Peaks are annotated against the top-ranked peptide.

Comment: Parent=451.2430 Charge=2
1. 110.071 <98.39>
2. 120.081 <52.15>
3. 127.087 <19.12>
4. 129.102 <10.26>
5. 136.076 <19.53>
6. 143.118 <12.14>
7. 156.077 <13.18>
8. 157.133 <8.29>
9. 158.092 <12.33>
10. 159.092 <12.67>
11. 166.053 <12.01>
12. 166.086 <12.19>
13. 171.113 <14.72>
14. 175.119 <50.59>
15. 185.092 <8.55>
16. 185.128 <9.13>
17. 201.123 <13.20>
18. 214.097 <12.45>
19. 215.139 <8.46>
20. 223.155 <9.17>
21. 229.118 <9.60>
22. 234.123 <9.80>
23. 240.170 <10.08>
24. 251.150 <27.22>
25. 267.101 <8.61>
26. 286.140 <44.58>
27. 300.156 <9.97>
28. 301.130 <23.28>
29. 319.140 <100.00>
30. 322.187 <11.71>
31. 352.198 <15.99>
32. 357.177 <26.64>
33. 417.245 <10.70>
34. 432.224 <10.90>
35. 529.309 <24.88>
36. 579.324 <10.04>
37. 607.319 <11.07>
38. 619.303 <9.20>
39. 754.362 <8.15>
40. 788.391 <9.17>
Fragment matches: 319.14 y2 +HY, 432.22 y3 +L, 788.39 y7, 171.11 b2 +IG, 286.14 b3 +D, 301.13 y2-H2O, 143.12 a2, 300.16 internal DLA, 322.19 internal ALH, 357.18 internal GDLA, 110.07 immonium H, 136.08 immonium Y
Top hit: IGDLALHY
Estimated probability: 0.98
Elemental formula: C42H64N10O12 | Share of listed intensity explained: 48% | Cleavages seen: 5 of 7 | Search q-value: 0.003 | Source protein: T-complex protein 1 subunit theta (O3P69_003037, A0AAW0UIU6) | Protein positions: 297-304 | Precursor neutral mass: 900.471 Da | Order not fixed by the main ion series: L4-A5, H7-Y8

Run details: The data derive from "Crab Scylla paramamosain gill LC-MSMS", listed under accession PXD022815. The material is from Scylla paramamosain. Gill proteins extracted with 8 M urea and sonication, cleaned up, separated by SDS-PAGE in five fractions, in-gel trypsin digestion, fractions pooled; C18 nanoLC with 194 min gradient on Orbitrap Fusion Lumos, DDA HCD; MaxQuant LFQ. The protein sample was treated with trypsin for digestion. The mass spectrometer used was Orbitrap Fusion Lumos, with HCD as the fragmentation method.